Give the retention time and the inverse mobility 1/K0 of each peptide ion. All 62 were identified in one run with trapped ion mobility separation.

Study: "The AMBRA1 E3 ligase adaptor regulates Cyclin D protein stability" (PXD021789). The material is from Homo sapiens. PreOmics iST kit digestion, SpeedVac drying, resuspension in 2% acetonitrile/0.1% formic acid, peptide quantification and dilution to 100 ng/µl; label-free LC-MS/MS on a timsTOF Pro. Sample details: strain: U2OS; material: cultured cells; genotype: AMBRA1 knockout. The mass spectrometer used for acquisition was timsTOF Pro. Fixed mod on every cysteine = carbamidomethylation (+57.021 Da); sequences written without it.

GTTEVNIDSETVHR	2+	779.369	10.6	1.066
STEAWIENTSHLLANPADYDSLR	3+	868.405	28.9	0.986
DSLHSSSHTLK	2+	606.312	19.4	0.945
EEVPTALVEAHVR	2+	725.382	18.1	1.042
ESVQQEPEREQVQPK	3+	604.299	6.4	0.884
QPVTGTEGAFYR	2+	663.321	13.3	0.950
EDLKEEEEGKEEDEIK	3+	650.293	8.9	0.919
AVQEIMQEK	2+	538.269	9.3	0.874
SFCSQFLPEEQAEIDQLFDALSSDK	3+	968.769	40.5	1.041
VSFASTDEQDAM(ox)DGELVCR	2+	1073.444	17.5	1.181
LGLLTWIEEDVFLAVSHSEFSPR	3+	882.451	46.9	1.137
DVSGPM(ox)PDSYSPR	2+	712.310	10.7	0.988
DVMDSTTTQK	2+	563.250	3.7	0.870
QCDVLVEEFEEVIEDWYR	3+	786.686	45.2	1.050
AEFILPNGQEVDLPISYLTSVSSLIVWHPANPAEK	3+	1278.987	44.0	1.174
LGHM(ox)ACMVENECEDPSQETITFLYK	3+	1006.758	23.2	1.053
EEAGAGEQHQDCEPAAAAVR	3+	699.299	7.7	0.893
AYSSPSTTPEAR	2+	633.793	6.2	0.946
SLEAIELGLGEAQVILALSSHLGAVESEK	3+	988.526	44.7	1.207
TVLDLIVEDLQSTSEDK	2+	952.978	36.4	1.158
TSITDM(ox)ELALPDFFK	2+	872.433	31.6	1.127
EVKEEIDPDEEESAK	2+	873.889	8.8	1.084
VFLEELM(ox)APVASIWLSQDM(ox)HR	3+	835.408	33.7	1.092
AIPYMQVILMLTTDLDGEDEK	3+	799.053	44.9	1.017
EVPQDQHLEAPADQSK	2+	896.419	8.9	1.080
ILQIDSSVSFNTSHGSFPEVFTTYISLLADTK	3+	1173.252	41.3	1.190
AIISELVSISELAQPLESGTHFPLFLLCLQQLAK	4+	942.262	46.9	1.173
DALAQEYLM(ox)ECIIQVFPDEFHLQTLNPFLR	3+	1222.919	42.9	1.211
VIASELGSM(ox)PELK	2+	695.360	16.8	1.006
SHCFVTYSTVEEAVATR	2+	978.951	20.7	1.154
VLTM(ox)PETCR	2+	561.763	6.9	0.883
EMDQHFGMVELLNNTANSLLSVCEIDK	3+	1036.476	37.5	1.066
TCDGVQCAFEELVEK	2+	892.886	26.1	1.096
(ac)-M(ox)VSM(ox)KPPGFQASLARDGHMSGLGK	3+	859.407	27.7	1.099
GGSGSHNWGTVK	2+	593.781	2.6	0.902
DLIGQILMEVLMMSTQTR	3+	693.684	47.2	0.960
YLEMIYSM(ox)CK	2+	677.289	18.4	0.977
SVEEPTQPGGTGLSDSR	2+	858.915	10.8	1.062
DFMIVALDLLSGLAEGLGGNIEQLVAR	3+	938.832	47.4	1.177
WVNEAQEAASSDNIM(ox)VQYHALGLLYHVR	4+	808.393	27.3	1.051
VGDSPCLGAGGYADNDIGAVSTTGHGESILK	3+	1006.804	21.4	1.174
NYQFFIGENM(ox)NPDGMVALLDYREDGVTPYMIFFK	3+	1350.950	40.6	1.223
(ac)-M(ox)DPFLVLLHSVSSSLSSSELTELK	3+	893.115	45.8	1.110
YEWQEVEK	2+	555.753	13.6	0.908
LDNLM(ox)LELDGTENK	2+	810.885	20.0	1.057
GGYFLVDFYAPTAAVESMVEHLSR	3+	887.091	41.8	0.992
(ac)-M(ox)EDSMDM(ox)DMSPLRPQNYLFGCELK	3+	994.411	29.9	1.046
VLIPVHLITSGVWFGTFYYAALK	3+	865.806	41.5	0.988
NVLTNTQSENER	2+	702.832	6.8	0.970
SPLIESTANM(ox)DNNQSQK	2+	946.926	9.3	1.123
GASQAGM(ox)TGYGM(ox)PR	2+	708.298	4.7	0.954
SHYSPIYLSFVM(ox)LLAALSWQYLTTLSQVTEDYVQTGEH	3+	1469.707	47.2	1.257
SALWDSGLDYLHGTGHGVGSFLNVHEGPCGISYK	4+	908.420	28.9	1.057
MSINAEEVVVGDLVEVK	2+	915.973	30.1	1.143
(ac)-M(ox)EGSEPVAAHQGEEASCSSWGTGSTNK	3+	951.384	13.7	1.143
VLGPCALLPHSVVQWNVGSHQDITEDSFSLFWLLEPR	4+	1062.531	41.5	1.068
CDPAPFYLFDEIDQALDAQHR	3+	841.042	38.3	1.017
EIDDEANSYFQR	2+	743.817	15.6	0.993
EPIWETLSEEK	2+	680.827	23.1	0.972
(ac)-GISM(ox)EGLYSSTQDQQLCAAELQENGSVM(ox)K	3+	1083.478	31.5	1.086
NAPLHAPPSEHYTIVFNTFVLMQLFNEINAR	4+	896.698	41.6	0.969
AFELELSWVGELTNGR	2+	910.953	35.1	1.133